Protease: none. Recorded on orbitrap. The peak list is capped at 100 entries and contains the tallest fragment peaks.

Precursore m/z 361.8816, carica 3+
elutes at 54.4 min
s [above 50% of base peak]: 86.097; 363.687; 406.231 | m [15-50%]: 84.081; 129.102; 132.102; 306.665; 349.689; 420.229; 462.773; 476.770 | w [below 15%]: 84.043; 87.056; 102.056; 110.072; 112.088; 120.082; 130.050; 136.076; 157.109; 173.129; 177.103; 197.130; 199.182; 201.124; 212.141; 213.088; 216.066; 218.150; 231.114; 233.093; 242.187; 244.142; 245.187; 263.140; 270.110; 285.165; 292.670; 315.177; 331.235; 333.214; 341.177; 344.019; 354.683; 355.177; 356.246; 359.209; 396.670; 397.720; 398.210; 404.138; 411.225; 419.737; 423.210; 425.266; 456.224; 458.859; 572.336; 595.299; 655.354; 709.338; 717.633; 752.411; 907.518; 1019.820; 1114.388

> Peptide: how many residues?
9 amino acid residues.

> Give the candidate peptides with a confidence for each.
RSPDRNLLL, probability 99%

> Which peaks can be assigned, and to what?
y1: 132.102
y2: 245.187
b2: 244.142
b4: 456.224
b5++: 306.665
b6++: 363.687
b7++: 420.229
b8++: 476.770
b5-NH3: 595.299
b6-NH3: 709.338
b6-H2O++: 354.683
b6-NH3++: 355.177
b7-H2O++: 411.225
int(PD): 213.088
immonium L/I: 86.097
immonium N: 87.056
immonium R-NH3: 112.088

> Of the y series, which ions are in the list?
y1 and y2.

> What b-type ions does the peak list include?
b2, b4, b5, b6, b7 and b8.

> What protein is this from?
Ubiquitin conjugation factor E4 B (UBE4B, O95155), residues 237 to 245.

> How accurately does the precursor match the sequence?
Expected m/z 361.8805; deviation +3.1 ppm.